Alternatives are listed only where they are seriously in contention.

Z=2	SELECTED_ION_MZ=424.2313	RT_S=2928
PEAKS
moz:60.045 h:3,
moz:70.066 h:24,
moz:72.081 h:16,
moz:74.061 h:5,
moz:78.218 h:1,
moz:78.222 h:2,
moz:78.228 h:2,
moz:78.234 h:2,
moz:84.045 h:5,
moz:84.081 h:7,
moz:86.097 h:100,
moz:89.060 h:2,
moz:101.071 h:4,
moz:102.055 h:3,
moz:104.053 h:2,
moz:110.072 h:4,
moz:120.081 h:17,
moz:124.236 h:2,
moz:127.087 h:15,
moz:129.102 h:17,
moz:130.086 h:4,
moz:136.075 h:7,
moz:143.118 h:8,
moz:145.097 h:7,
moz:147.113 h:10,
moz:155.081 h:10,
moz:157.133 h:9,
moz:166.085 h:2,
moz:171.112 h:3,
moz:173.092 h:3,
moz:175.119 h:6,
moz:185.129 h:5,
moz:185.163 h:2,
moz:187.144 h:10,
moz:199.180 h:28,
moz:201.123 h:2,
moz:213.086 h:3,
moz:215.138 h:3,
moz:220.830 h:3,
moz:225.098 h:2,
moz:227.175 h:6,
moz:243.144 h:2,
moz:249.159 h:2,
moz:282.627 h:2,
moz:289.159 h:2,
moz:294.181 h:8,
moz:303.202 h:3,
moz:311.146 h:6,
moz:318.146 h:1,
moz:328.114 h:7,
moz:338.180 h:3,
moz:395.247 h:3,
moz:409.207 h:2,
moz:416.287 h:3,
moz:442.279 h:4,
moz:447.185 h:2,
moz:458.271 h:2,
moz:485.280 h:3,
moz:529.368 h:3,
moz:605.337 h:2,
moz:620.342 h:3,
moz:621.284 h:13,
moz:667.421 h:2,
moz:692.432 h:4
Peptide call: LLPDDFK (prob. 0.85); or something else (prob. 0.15)
Modified residues: none
Molecular formula: C40H62N8O12
Mass error: -0.8 ppm
Share of listed intensity explained: 57%
Cleavages seen: 4 of 6
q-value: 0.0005
Order not fixed by the main ion series: P3-D4
Assignments: immonium L/I at 86.097; a2+ at 199.180; immonium P at 70.066; y1-H2O+ at 129.102; immonium F at 120.081; y5+ at 621.284; y1+ at 147.113; y2+ at 294.181; int PDD at 328.114; immonium K-NH3 at 84.081; b2+ at 227.175; y5++ at 311.146; y1-NH3+ at 130.086; int PD at 213.086; y3+ at 409.207

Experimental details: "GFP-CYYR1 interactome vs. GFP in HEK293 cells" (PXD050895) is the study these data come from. The material is from Homo sapiens. Sample details: strain: HEK293; material: cell lysate; extract: GFP-Trap affinity pull-down. The protein sample was treated with trypsin for digestion. How were the spectra acquired? On Q Exactive HF-X, using HCD.